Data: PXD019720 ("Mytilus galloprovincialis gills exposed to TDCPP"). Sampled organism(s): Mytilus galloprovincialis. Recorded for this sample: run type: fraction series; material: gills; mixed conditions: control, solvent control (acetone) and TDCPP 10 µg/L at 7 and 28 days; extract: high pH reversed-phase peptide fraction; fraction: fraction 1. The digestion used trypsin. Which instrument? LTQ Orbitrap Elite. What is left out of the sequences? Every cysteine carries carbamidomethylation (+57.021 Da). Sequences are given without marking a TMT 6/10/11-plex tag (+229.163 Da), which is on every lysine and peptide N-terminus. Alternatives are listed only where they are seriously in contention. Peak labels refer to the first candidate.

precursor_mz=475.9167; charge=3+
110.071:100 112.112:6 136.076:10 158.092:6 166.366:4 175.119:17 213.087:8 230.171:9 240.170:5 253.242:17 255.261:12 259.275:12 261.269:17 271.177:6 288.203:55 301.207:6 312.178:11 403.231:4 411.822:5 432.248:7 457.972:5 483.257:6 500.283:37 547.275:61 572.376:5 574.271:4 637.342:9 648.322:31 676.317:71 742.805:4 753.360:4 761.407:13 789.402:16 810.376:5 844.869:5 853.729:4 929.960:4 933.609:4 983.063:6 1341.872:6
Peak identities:
- y1 +R, 175.119
- y2 +L, 288.203
- y3 +D, 403.231
- y4 +P, 500.283
- y5 +H, 637.342
- b1 +A, 301.207
- b2 +M, 432.248
- b3 +D, 547.275
- b4 +E, 676.317
- b5 +I, 789.402
- y1-NH3, 158.092
- y2-NH3, 271.177
- y4-NH3, 483.257
- a4, 648.322
- a5, 761.407
- int PD, 213.087
- immonium H, 110.071
- cleaved tag, 230.171
Best match: AMDEIHPDLR
Posterior probability: 0.99
Close rivals: none found
Mods: only the fixed ones
Calculated mass: 1424.7285 Da
Matched intensity: 75%
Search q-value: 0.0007